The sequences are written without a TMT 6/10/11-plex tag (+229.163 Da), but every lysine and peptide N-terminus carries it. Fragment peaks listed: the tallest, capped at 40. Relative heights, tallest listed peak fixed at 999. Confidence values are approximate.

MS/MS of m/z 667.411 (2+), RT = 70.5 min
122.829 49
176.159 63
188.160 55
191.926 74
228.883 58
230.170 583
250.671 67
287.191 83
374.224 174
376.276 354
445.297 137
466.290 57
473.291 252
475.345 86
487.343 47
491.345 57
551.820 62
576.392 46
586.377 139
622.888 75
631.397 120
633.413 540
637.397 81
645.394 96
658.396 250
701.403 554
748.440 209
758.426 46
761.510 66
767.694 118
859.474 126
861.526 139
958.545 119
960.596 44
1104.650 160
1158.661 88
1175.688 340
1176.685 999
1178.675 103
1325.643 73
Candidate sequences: {"GSVIDGTVK": 0.99}
PTMs: only the fixed ones; Elemental formula: C53[13C]8H106N12[15N]2O18; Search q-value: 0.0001; Source protein: ATP synthase subunit delta (atpH, A0AAX0K3I6); Observed mass: 1332.807 Da; Order not shown by the fragments: none
Identified fragments:
230.170  tag ion
287.191  b1
374.224  b2
376.276  y1
445.297  a3
473.291  b3
475.345  y2
576.392  y3
586.377  b4
633.413  y4
701.403  b5
748.440  y5
758.426  b6
859.474  b7
861.526  y6
958.545  b8
960.596  y7

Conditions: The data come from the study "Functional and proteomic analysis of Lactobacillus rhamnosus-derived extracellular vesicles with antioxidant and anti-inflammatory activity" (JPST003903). The sample under study is from Lacticaseibacillus rhamnosus. Proteins were subjected to digestion with trypsin. Which fragmentation method? HCD.